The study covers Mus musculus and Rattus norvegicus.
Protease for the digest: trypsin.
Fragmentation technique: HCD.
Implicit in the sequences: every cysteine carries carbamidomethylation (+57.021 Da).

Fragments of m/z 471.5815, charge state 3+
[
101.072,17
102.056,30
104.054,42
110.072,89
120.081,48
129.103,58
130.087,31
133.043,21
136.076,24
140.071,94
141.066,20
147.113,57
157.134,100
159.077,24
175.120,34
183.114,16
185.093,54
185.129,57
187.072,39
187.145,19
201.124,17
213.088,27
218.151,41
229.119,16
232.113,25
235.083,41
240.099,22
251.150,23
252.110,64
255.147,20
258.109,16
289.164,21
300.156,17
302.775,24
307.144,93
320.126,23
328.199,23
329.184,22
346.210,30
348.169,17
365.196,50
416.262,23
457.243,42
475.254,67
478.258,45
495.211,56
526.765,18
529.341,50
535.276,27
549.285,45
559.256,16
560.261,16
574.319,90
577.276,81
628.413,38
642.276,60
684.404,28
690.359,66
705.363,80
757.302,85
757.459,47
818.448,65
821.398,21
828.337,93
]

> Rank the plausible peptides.
ETLNHLMVEQAK
Conf.: secure, 99%
Other possibilities: none

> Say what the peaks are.
y1 147.113; y2 218.151; y3 346.210; y4 475.254; y5 574.319; y6 705.363; y7 818.448; y8(2+) 478.258; y9(2+) 535.276; y1-H2O 129.103; y1-NH3 130.087; y2-NH3 201.124; y3-H2O 328.199; y3-NH3 329.184; y4-H2O 457.243; y9-NH3(2+) 526.765; b2-H2O 213.088; b5-H2O 577.276; b6-H2O 690.359; b7-H2O 821.398; a1 102.056; int(LNH) 365.196; immonium Q 101.072; immonium M 104.054; immonium H 110.072
Apparently also in the isolation window: IADFGMCK, charge 2, m/z 471.22; its peaks: b2 185.129; b3 300.156; y2 307.144; y4 495.211; y5 642.276; y6 757.302; y7 828.337